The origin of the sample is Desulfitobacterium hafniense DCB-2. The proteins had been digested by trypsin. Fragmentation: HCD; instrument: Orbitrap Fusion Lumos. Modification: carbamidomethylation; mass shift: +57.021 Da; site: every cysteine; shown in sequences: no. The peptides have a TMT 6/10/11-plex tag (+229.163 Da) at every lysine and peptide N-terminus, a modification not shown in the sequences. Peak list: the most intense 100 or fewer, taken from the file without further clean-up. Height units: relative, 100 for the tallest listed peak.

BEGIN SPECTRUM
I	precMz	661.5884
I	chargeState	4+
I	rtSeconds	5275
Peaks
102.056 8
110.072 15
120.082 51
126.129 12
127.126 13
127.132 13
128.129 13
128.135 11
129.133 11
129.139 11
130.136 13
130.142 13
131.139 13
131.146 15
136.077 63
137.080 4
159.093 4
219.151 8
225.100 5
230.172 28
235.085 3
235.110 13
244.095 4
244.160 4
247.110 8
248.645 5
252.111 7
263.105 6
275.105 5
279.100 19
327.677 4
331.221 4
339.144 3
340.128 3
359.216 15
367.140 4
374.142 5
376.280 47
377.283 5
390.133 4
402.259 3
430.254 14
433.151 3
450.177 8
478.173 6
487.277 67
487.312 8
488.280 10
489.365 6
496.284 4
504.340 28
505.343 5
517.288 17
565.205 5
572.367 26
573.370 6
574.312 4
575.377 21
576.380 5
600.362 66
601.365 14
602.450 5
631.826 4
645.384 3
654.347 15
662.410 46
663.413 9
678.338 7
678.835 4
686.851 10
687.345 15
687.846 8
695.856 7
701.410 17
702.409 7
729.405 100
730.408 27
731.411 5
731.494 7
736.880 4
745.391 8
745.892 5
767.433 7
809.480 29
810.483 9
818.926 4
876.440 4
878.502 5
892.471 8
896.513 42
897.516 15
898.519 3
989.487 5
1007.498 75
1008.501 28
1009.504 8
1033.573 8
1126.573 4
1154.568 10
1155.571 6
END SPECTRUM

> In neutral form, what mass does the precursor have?
Evaluating 4 × (m/z − 1.00728) gives 2642.324 Da.

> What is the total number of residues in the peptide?
19 residues in total.

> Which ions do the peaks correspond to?
376.280 -> y1, 504.340 -> y2, 575.377 -> y3, 809.480 -> y5, 896.513 -> y6, 1033.573 -> y7, 517.288 -> y7^2, 574.312 -> y8^2, 631.826 -> y9^2, 695.856 -> y10^2, 745.391 -> y11^2, 818.926 -> y12^2, 876.440 -> y13^2, 359.216 -> b1, 430.254 -> b2, 487.277 -> b3, 600.362 -> b4, 729.405 -> b5, 892.471 -> b6, 1007.498 -> b7, 1154.568 -> b8, 487.312 -> y2-NH3, 244.160 -> y2-NH3^2, 645.384 -> y4-NH3, 878.502 -> y6-H2O, 686.851 -> y10-H2O^2, 687.345 -> y10-NH3^2, 736.880 -> y11-NH3^2, 989.487 -> b7-H2O, 331.221 -> a1, 402.259 -> a2, 572.367 -> a4, 701.410 -> a5, 1126.573 -> a8, 225.100 -> internal HS, 235.110 -> internal SF, 244.095 -> internal QD, 252.111 -> internal NH, 263.105 -> internal DF, 279.100 -> internal YD, 339.144 -> internal NHS, 367.140 -> internal DNH, 102.056 -> E immonium, 110.072 -> H immonium, 120.082 -> F immonium, 136.077 -> Y immonium, 230.172 -> whole tag, 126.129 -> reporter ion, 127.126 -> reporter ion, 127.132 -> reporter ion, 128.129 -> reporter ion, 128.135 -> reporter ion, 129.133 -> reporter ion, 129.139 -> reporter ion, 130.136 -> reporter ion, 130.142 -> reporter ion, 131.139 -> reporter ion, 131.146 -> reporter ion, 137.080 -> Y immonium 13C, 377.283 -> y1 13C, 488.280 -> b3 13C, 505.343 -> y2 13C, 573.370 -> a4 13C, 576.380 -> y3 13C, 601.365 -> b4 13C, 687.846 -> y10-NH3^2 13C, 702.409 -> a5 13C, 730.408 -> b5 13C, 731.411 -> b5 13C2, 745.892 -> y11^2 13C, 810.483 -> y5 13C, 897.516 -> y6 13C, 898.519 -> y6 13C2, 1008.501 -> b7 13C, 1009.504 -> b7 13C2, 1155.571 -> b8 13C

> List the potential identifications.
EAGLEYDFVQDNHSFSAQK
Confidence: 99%
Runners-up: none

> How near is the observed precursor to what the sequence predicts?
Theory gives m/z 661.5827; the error is then +8.6 ppm.

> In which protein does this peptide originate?
dTDP-4-dehydrorhamnose 3,5-epimerase (Dhaf_4471, B8FVS1), residues 37 to 55.